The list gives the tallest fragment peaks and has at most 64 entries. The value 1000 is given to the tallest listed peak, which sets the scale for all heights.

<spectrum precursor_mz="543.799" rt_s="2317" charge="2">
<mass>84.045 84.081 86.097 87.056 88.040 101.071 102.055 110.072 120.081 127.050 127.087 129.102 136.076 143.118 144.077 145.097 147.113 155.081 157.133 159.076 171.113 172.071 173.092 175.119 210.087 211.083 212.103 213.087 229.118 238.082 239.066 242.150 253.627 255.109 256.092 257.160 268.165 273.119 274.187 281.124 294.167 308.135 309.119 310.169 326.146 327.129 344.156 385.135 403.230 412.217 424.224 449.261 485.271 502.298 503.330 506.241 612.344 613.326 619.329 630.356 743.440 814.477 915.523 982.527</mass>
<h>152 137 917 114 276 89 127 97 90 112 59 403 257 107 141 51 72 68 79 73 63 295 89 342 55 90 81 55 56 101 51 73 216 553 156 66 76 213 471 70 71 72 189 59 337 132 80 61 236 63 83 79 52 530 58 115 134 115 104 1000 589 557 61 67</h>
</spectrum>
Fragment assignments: [(175.12, "y1"), (274.19, "y2"), (403.23, "y3"), (502.30, "y4"), (630.36, "y5"), (743.44, "y6"), (814.48, "y7"), (915.52, "y8"), (172.07, "b2"), (273.12, "b3"), (344.16, "b4"), (257.16, "y2-NH3"), (485.27, "y4-NH3"), (612.34, "y5-H2O"), (613.33, "y5-NH3"), (449.26, "y8-H2O++"), (255.11, "b3-H2O"), (256.09, "b3-NH3"), (326.15, "b4-H2O"), (327.13, "b4-NH3"), (87.06, "a1"), (144.08, "a2"), (145.10, "int. TA-CO"), (155.08, "int. TA-H2O"), (159.08, "int. GT"), (173.09, "int. TA"), (229.12, "int. VE"), (242.15, "int. IQ"), (84.05, "imm E-H2O"), (86.10, "imm L/I"), (101.07, "imm Q"), (102.06, "imm E")]
Rank 1: NGTAIQVEVR (confidence 99%)
Modifications: none
Bond coverage: 8 of 9
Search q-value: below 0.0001
Observed mass: 1085.583 Da
Order taken from the database: N1-G2

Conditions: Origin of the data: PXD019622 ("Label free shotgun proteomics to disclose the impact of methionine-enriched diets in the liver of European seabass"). The biological material was derived from Dicentrarchus labrax. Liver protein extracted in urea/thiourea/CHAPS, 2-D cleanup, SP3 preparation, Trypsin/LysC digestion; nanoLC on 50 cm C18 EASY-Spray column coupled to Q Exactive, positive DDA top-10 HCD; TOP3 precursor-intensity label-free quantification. Recorded for this sample: material: liver; time: 85 days of feeding. Peptides were produced with trypsin as the protease. Mass spectrometer used: Q Exactive.